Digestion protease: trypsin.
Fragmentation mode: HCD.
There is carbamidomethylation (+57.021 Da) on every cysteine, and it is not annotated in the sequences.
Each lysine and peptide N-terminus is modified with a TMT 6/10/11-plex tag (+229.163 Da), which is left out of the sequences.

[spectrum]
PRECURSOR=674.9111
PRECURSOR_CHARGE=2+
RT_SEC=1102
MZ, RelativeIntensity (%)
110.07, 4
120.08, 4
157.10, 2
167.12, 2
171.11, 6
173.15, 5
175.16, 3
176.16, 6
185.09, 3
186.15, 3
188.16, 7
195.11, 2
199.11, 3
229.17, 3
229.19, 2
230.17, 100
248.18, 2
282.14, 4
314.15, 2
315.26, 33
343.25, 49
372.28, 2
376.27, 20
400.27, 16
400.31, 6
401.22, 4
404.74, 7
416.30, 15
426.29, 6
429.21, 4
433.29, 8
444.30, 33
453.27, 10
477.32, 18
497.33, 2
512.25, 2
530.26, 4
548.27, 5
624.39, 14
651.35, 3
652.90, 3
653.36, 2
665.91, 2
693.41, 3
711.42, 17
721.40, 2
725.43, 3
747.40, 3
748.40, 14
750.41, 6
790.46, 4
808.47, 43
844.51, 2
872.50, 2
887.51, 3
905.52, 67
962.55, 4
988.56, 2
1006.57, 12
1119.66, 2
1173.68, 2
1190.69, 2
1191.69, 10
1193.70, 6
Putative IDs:
1. LTPPSFTK (secure, 99%)
Modified residues: only the fixed ones
Calculated mass: 1347.8168 Da
Precursor mass error: -6.8 ppm
Intensity explained: 78%
Observed mass: 1347.808 Da
Order taken from the database: none
Peaks accounted for:
376.27: y1
477.32: y2
624.39: y3
711.42: y4
808.47: y5
404.74: y5^2
905.52: y6
453.27: y6^2
1006.57: y7
343.25: b1
444.30: b2
725.43: b5
872.50: b6
693.41: y4-H2O
790.46: y5-H2O
887.51: y6-H2O
988.56: y7-H2O
426.29: b2-H2O
315.26: a1
416.30: a2
844.51: a6
665.91: parent-H2O^2
157.10: PS-CO internal
167.12: PP-CO internal
171.11: TP-CO internal
185.09: PS internal
195.11: PP internal
199.11: TP internal
282.14: PPS internal
429.21: PPSF internal
530.26: PPSFT internal
120.08: imm F
230.17: tag ion